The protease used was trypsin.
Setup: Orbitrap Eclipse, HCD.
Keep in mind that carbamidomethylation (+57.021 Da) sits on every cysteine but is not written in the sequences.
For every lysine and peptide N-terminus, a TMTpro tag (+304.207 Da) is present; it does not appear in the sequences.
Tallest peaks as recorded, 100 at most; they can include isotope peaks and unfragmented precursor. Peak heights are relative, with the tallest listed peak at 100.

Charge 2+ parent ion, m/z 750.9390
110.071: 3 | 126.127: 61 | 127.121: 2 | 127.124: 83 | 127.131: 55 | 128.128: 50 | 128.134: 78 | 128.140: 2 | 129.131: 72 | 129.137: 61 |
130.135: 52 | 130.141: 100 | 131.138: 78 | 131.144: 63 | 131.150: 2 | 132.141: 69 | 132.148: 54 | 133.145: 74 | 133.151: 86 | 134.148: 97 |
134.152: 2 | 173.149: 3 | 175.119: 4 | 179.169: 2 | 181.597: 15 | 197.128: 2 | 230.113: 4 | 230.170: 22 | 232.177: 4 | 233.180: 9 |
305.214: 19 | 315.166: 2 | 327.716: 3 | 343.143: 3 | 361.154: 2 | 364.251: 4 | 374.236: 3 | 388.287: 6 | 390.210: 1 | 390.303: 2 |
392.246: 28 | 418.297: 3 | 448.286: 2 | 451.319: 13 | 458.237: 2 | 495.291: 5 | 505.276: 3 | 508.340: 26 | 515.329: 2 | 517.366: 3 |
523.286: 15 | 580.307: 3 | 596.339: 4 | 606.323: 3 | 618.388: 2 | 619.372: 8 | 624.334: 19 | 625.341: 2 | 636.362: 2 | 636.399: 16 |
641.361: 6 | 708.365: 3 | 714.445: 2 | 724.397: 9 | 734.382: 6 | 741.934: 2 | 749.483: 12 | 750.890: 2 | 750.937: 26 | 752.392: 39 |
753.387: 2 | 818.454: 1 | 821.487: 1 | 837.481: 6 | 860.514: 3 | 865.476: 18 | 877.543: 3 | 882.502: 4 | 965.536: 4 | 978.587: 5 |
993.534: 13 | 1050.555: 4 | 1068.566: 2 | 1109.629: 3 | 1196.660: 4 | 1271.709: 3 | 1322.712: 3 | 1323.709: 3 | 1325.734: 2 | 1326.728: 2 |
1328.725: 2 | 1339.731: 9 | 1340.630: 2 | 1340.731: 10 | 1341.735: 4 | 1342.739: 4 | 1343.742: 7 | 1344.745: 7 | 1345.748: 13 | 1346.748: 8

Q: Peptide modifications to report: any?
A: No reportable modification.

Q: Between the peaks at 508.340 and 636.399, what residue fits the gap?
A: Gap of 128.059 observed, consistent with residue mass 128.059 for glutamine (Q).

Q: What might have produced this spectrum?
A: SMTQLQGK
Certainty: confident, 99%

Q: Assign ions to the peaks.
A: 451.319 [y1] | 508.340 [y2] | 636.399 [y3] | 877.543 [y5] | 978.587 [y6] | 1109.629 [y7] | 392.246 [b1] | 523.286 [b2] | 624.334 [b3] | 865.476 [b5] | 993.534 [b6] | 1050.555 [b7] | 618.388 [y3-H2O] | 619.372 [y3-NH3] | 860.514 [y5-NH3] | 505.276 [b2-H2O] | 606.323 [b3-H2O] | 734.382 [b4-H2O] | 364.251 [a1] | 495.291 [a2] | 596.339 [a3] | 837.481 [a5] | 965.536 [a6] | 741.934 [p-H2O^2] | 750.937 [p^2] | 230.113 [int TQ] | 343.143 [int MTQ-H2O] | 361.154 [int MTQ] | 305.214 [tag ion] | 126.127 [reporter] | 127.121 [reporter] | 127.124 [reporter] | 127.131 [reporter] | 128.128 [reporter] | 128.134 [reporter] | 128.140 [reporter] | 129.131 [reporter] | 129.137 [reporter] | 130.135 [reporter] | 130.141 [reporter] | 131.138 [reporter] | 131.144 [reporter] | 131.150 [reporter] | 132.141 [reporter] | 132.148 [reporter] | 133.145 [reporter] | 133.151 [reporter] | 134.148 [reporter] | 134.152 [reporter] | 625.341 [b3 iso1]

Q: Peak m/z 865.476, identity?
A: The identity of the m/z 865.476 peak is b5: the first 5 residues (SMTQL), charge 1+.

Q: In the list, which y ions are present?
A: y1, y2, y3, y5, y6 and y7.

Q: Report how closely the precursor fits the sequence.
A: Referenced to the computed m/z of 750.9386, the error is +0.5 ppm.